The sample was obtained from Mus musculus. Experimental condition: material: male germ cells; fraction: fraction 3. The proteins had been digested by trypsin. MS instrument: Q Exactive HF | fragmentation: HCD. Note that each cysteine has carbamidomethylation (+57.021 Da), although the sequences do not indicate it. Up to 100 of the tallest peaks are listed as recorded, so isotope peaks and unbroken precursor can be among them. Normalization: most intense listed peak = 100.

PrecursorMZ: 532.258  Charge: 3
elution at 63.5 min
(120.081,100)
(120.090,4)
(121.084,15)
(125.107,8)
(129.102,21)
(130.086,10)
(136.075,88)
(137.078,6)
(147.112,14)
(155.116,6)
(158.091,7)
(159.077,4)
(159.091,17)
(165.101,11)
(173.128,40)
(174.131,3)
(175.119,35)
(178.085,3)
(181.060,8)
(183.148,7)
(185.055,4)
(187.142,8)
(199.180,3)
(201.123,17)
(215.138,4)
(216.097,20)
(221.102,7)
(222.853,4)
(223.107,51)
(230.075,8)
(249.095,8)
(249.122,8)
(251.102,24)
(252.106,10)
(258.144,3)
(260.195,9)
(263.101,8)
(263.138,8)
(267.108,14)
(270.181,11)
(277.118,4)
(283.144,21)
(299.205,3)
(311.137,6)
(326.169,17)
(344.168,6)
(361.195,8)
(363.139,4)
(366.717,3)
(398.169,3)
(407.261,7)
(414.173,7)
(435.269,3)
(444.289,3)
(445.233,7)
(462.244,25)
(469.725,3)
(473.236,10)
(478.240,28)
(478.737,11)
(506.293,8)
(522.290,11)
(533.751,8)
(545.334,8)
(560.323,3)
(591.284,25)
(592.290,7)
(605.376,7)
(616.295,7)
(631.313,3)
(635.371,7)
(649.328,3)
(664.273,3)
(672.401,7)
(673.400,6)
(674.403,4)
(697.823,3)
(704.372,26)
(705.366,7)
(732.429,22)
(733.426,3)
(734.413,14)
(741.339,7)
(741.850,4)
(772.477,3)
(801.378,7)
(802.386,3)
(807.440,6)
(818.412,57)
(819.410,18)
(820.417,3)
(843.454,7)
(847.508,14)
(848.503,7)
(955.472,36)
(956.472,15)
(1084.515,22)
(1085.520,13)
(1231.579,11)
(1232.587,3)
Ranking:
1. LSYFEHNLETWR [high]
Mods: none; Calculated mass: 1593.7576 Da; Intensity explained: 67%; Bonds covered: 11 of 11; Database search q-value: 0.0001; Protein match: Guanine nucleotide-binding protein-like 1 (Gnl1, P36916); Position in protein: 168-179; Order not shown by the fragments: none
Peak annotations:
120.08 F immonium
121.08 F immonium iso1
136.08 Y immonium
137.08 Y immonium iso1
158.09 y1-NH3
159.09 W immonium
173.13 a2
174.13 a2 iso1
175.12 y1
201.12 b2
223.11 internal-SY-CO
249.10 internal-EH-H2O
249.12 internal-FE-CO
251.10 internal-SY
252.11 internal-HN
267.11 internal-EH
277.12 internal-FE
283.14 internal-YF-CO
311.14 internal-YF
344.17 y2-NH3
361.20 y2
398.17 internal-SYF
414.17 internal-FEH
462.24 y3
469.73 y7-NH3 2+
478.24 y7 2+
478.74 y7 2+ iso1
591.28 y4
592.29 y4 iso1
616.30 y9 2+
697.82 y10 2+
704.37 y5
741.34 y11 2+
801.38 y6-NH3
802.39 y6-NH3 iso1
818.41 y6
819.41 y6 iso1
820.42 y6 iso2
955.47 y7
956.47 y7 iso1
1084.52 y8
1085.52 y8 iso1
1231.58 y9
1232.59 y9 iso1